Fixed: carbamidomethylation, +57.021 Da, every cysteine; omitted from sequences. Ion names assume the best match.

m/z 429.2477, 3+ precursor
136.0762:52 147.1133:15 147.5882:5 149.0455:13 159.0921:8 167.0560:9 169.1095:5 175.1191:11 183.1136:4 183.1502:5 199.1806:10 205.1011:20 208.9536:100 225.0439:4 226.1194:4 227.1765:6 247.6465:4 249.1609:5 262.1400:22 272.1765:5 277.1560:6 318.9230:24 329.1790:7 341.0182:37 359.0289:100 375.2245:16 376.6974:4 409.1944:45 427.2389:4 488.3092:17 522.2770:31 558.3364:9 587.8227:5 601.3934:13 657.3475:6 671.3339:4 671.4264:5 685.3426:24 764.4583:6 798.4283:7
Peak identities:
* 136.0762 = imm Y
* 409.1944 = b3
* 522.2770 = b4
* 685.3426 = b5
* 262.1400 = y2
* 205.1011 = b3++
* 488.3092 = y4
* 375.2245 = y3
* 147.1133 = y1
* 601.3934 = y5
* 199.1806 = internal LL-CO
* 798.4283 = b6
* 227.1765 = internal LL
* 657.3475 = a5
* 764.4583 = y6
* 277.1560 = internal LY
* 249.1609 = internal LY-CO
* 147.5882 = b2++
Peptide: RHDLYLLLDK [0.99]
Explained intensity: 45% | Cleavages seen: 8 of 9 | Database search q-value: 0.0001 | Neutral mass: 1284.721 Da

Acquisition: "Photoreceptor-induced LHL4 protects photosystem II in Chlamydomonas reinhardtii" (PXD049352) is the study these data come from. The biological material was derived from Chlamydomonas reinhardtii. Digested with trypsin. Source instrument: Orbitrap Exploris 480.